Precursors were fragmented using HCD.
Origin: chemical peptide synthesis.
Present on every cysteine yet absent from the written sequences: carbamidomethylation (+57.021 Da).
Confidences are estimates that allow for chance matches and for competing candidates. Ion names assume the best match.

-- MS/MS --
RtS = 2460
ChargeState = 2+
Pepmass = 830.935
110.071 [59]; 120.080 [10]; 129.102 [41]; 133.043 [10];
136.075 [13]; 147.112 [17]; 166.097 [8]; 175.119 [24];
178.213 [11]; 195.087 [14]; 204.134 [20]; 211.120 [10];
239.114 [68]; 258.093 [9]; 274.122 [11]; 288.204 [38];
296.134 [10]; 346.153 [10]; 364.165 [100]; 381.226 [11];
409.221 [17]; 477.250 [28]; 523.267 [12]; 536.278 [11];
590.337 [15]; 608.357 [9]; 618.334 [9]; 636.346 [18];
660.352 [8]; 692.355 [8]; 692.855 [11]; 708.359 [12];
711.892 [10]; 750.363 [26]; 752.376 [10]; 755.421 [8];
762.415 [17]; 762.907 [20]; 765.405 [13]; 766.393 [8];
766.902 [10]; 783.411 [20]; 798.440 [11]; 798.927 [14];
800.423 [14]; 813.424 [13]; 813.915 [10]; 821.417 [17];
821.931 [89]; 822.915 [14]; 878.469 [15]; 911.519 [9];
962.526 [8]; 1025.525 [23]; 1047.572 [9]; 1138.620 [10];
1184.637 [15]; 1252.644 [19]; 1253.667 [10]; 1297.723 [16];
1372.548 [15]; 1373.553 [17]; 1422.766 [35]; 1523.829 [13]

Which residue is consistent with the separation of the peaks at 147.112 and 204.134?
Subtraction gives 57.022, which matches the residue mass of glycine (G) (57.021).

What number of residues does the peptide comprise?
Length: 14 residues.

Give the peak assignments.
147.112: y1
204.134: y2
364.165: y3
477.250: y4
590.337: y5
750.363: y6
878.469: y7
1025.525: y8
1138.620: y9
1252.644: y10
1422.766: y12
711.892: y12^2
1523.829: y13
762.415: y13^2
239.114: b2
296.134: b3
409.221: b4
523.267: b5
636.346: b6
783.411: b7
911.519: b8
536.278: b9^2
1184.637: b10
1297.723: b11
129.102: y1-H2O
346.153: y3-H2O
618.334: b6-H2O
765.405: b7-H2O
766.393: b7-NH3
211.120: a2
381.226: a4
608.357: a6
755.421: a7
821.931: precursor-H2O^2
274.122: int(CI)
110.071: H immonium
120.080: F immonium
133.043: C(cam) immonium

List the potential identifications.
1) HTGINLFKCIICGK 0.99

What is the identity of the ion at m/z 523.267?
The m/z 523.267 peak is b5, meaning the first 5 residues (HTGIN), charge 1+.